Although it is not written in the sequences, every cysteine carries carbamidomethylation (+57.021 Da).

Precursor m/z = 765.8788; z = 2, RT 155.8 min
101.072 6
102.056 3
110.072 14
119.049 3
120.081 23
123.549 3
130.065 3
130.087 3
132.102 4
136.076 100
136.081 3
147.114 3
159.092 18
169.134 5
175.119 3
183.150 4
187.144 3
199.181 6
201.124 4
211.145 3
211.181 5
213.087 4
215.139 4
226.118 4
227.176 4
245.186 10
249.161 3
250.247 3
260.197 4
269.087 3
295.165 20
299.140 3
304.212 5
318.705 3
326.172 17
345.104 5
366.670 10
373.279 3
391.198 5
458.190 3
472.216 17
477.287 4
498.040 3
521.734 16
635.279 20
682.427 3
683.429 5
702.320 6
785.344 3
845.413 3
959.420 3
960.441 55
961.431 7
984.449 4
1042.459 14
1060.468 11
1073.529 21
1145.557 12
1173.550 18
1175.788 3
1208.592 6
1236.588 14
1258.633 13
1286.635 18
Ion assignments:
  132.102 y1 +L
  295.165 y2 +Y
  472.216 b4
  635.279 b5 +Y
  366.670 b6++ +P
  845.413 b7 +I
  960.441 b8 +D
  1073.529 b9 +L
  1236.588 b10 +Y
  1208.592 a10
  183.150 internal-PI-CO
  211.145 internal-PI
  326.172 internal-PID
  102.056 immonium E
  136.076 immonium Y
Candidate: RAEDYPIDLYYL
Confidence: confident
Mods: none; Chemical formula: C72H103N15O22; Calculated mass: 1529.7402 Da; Error: +1.9 ppm; Share of listed intensity explained: 49%; Source protein: Integrin beta-1 (ITGB1, P05556); Species: Homo sapiens

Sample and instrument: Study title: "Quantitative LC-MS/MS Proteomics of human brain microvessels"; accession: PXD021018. The sample under study is from Homo sapiens. Recorded for this sample: material: brain microvessels; extract: tryptic peptides (FASP). enzyme=trypsin. Instrument: Q Exactive HF, HCD.